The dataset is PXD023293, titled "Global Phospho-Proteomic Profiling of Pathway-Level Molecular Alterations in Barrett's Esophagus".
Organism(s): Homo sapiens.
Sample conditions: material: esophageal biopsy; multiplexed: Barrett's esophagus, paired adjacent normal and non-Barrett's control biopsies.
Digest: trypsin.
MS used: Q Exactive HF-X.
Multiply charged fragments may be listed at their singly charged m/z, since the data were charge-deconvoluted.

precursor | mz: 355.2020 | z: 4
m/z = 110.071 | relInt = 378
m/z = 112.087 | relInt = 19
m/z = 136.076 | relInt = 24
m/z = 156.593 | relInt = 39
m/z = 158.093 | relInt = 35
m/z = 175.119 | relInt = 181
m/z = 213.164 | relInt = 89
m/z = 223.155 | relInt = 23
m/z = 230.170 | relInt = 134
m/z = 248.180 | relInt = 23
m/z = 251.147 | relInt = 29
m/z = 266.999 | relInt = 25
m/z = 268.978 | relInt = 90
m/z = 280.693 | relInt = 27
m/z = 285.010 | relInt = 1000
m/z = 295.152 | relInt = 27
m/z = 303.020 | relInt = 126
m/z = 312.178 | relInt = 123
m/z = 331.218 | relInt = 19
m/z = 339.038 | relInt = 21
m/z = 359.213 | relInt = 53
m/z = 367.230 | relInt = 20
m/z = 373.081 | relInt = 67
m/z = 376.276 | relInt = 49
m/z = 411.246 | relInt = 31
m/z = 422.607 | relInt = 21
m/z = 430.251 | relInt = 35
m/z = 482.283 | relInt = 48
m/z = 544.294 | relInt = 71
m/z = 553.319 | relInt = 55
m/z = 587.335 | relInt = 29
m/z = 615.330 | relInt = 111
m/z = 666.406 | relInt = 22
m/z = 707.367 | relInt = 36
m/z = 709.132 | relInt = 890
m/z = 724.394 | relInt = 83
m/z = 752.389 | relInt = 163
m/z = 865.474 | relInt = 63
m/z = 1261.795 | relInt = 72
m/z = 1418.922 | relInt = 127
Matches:
  (+229.16)-EANAHLAAVHR (99%)
Calculated monoisotopic mass: 1416.7789 Da
Precursor error: +0.0 ppm
Cleavages seen: 10 of 10
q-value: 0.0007
Protein match: Vimentin-type intermediate filament-associated coiled-coil protein (VMAC, Q2NL98)
Residues: 11-21
Species: Homo sapiens
Measured neutral mass: 1416.779 Da
Order taken from the database: none
Peak assignments: 175.119 -> y1 +R; 312.178 -> y2 +H; 156.593 -> y2++; 411.246 -> y3 +V; 482.283 -> y4 +A; 553.319 -> y5 +A; 666.406 -> y6 +L; 359.213 -> b1 +(+229.16)-E; 430.251 -> b2 +A; 544.294 -> b3 +N; 615.330 -> b4 +A; 752.389 -> b5 +H; 865.474 -> b6 +L; 158.093 -> y1-NH3; 295.152 -> y2-NH3; 331.218 -> a1; 587.335 -> a4; 724.394 -> a5; 110.071 -> Imm-H; 112.087 -> Imm-R-NH3; 230.170 -> tag ion